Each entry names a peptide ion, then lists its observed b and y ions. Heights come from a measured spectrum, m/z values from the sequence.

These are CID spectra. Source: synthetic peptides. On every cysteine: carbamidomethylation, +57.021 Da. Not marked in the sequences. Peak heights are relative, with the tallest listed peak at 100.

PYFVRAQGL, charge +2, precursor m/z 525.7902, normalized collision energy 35
189.123,2.0[y2] 261.123,31.0[b2] 388.219,2.0[y4] 395.732,2.0[y7^2] 408.192,14.0[b3] 431.732,28.0[b7^2] 460.243,27.0[b8^2] 477.264,2.0[y8^2] 507.260,8.0[b4] 544.320,15.0[y5]
643.389,25.0[y6] 663.361,6.0[b5] 734.398,4.0[b6] 790.457,100.0[y7] 862.457,6.0[b7] 919.478,5.0[b8] 953.520,13.0[y8]

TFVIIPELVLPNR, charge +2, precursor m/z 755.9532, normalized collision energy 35
249.123,3.0[b2] 348.192,8.0[b3] 386.215,18.0[y3] 461.276,22.0[b4] 469.277,2.0[y8^2] 499.299,20.0[y4] 574.360,34.0[b5] 598.367,5.0[y5] 631.895,4.0[y11^2] 711.451,2.0[y6]
913.539,4.0[b8] 937.547,100.0[y8] 1012.608,19.0[b9] 1050.631,16.0[y9] 1125.692,18.0[b10] 1163.715,9.0[y10] 1262.783,3.0[y11]

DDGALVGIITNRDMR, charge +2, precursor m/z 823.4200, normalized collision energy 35
288.083,2.0[b3] 306.159,65.0[y2] 359.120,2.0[b4] 472.204,2.0[b5] 538.287,2.0[y9^2] 587.822,2.0[y10^2] 628.294,1.0[b7] 644.364,2.0[y11^2] 691.330,1.0[y5] 708.393,85.0[y13^2]
741.378,1.0[b8] 765.906,75.0[y14^2] 792.378,4.0[y6] 905.462,2.0[y7] 1075.568,3.0[y9] 1225.654,16.0[b12] 1340.680,100.0[b13] 1471.721,3.0[b14]

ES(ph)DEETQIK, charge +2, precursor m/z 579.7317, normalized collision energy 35
260.197,56.0[y2] 297.048,4.0[b2] 374.198,2.0[y6^2] 388.255,35.0[y3] 412.075,2.0[b3] 431.711,1.0[y7^2] 489.303,100.0[y4] 515.210,1.0[y8^2] 541.118,3.0[b4] 618.346,52.0[y5]
670.160,4.0[b5] 747.388,13.0[y6] 862.415,6.0[y7] 899.267,2.0[b7] 1012.351,2.0[b8]

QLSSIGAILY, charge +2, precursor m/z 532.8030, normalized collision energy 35
182.081,48.1[y1] 242.150,3.8[b2] 295.165,76.9[y2] 329.182,9.6[b3] 408.249,21.2[y3] 416.214,3.8[b4] 479.286,11.5[y4] 586.320,7.7[b6] 657.357,23.1[b7] 736.424,3.8[y7]
770.441,100.0[b8] 883.525,96.2[b9]

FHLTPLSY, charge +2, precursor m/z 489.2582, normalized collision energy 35
182.081,53.0[y1] 269.113,67.0[y2] 285.135,5.0[b2] 398.219,36.0[b3] 479.250,42.0[y4] 499.266,48.0[b4] 580.298,13.0[y5] 693.382,1.0[y6] 709.403,88.0[b6] 796.435,100.0[b7]